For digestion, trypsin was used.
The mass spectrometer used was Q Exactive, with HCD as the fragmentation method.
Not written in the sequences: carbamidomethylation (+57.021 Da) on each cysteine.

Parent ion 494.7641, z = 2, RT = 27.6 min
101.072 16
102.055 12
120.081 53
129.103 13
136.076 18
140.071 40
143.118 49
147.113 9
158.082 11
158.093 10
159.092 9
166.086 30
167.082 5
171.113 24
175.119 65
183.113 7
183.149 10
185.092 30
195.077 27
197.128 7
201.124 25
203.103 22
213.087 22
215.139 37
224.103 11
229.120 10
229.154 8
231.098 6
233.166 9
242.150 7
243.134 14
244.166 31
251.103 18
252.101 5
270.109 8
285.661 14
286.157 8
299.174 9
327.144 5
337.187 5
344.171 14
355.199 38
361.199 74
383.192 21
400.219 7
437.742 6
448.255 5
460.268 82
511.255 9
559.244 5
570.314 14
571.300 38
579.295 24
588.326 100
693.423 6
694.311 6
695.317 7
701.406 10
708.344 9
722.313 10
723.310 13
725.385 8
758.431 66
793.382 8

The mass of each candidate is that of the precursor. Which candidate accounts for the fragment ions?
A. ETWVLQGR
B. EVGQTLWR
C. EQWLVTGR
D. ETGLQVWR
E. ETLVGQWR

D. Series b and y, matched ions: 3 for A, 3 for B, 1 for C, 7 for D and 4 for E.

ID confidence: confident, 99%
Interpreted peaks: imm Q 101.07, a1 102.06, internal GL-CO 143.12, y1-NH3 158.09, imm W 159.09, internal GL 171.11, y1 175.12, a2 203.10, b2-H2O 213.09, b2 231.10, internal LQ 242.15, b3-H2O 270.11, y4-NH3 2+ 286.16, internal GLQ 299.17, y2-NH3 344.17, y2 361.20, b4-H2O 383.19, internal TGLQ 400.22, y3 460.27, b5-H2O 511.26, y4-H2O 570.31, y4-NH3 571.30, y4 588.33, y5 701.41, y6 758.43